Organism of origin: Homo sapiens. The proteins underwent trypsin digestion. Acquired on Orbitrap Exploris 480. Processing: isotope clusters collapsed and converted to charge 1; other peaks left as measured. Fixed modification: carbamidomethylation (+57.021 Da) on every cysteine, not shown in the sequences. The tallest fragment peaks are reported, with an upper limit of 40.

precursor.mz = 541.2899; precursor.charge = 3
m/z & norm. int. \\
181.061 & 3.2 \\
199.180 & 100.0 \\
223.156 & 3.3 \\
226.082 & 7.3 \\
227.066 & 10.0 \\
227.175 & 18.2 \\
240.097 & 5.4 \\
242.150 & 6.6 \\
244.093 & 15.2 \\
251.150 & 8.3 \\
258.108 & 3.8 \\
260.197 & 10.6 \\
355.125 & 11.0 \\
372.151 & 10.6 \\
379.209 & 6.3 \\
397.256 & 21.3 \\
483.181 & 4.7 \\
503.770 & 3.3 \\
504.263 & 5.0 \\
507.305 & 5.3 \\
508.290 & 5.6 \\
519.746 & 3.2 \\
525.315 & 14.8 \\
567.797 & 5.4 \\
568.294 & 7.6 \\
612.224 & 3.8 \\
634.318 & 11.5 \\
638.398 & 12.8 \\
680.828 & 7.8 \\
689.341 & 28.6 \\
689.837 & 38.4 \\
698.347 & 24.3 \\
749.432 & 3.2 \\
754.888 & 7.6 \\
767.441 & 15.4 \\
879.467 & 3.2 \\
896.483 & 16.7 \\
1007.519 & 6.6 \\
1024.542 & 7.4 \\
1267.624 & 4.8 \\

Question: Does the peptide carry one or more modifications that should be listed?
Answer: Yes (deamidation on Q8).

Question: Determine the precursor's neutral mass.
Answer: With 1.00728 as the proton mass, (m/z − 1.00728) × 3 = 1620.848 Da.

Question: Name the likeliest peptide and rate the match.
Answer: LIQDQQEQ[Deamidated]IQHLK (prob. 99%)

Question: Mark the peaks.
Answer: 199.180 a2+, 223.156 internal HL-CO, 227.175 b2+, 240.097 internal QE-H2O, 242.150 internal IQ, 244.093 internal QD, 251.150 internal HL, 258.108 internal QE, 260.197 y2+, 372.151 internal QDQ, 379.209 internal IQH, 397.256 y3+, 503.770 y8-H2O++, 504.263 y8-NH3++, 507.305 y4-H2O+, 508.290 y4-NH3+, 525.315 y4+, 567.797 y9-H2O++, 568.294 y9-NH3++, 634.318 y10++, 638.398 y5+, 689.341 y11-H2O++, 689.837 y11-NH3++, 698.347 y11++, 754.888 y12++, 767.441 y6+, 896.483 y7+, 1007.519 y8-NH3+, 1024.542 y8+, 1267.624 y10+

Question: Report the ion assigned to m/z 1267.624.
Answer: m/z 1267.624 corresponds to y10+, i.e. the last 10 residues (DQQEQIQHLK), charge 1+.

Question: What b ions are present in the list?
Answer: b2.

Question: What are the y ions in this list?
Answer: y2, y3, y4, y5, y6, y7, y8, y10, y11 and y12.

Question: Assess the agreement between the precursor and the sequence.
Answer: Error +0.5 ppm vs. calculated m/z 541.2897.